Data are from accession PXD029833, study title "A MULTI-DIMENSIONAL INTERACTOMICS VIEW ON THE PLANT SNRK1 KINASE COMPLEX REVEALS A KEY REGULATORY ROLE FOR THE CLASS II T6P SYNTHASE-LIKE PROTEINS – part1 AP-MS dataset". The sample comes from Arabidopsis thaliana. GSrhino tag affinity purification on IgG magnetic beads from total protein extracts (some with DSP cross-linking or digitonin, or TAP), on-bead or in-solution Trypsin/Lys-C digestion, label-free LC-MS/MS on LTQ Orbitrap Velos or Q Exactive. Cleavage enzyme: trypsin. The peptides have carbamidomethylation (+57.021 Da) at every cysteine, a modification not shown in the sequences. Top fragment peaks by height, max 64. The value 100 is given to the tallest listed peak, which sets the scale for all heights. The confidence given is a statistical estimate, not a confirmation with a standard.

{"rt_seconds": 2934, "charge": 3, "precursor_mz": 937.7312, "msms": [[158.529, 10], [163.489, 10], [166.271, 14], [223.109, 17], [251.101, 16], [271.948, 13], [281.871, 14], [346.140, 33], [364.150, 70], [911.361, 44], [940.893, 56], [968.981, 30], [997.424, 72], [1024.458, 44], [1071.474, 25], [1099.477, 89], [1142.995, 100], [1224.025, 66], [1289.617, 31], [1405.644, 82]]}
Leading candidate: (ac)-ASYYSGFLGCEEPHFLESCSLCR
Certainty: high
Other possibilities: nothing close
Mass error: -2.0 ppm
Explained intensity: 74%
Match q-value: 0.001
Source protein: FCS-Like Zinc finger 3 (FLZ3, O80506)
Position in protein: 2-24
Species: Arabidopsis thaliana
Order taken from the database: A1-Y3, G6-F7, G9-E12, P13-F15, E17-R23
Fragment matches: 223.11: internal-SY-CO | 251.10: internal-SY | 346.14: b3-H2O | 364.15: b3 | 911.36: y7 | 940.89: y15^2 | 997.42: y16^2 | 1024.46: y8 | 1099.48: y18^2 | 1143.00: y19^2 | 1405.64: y11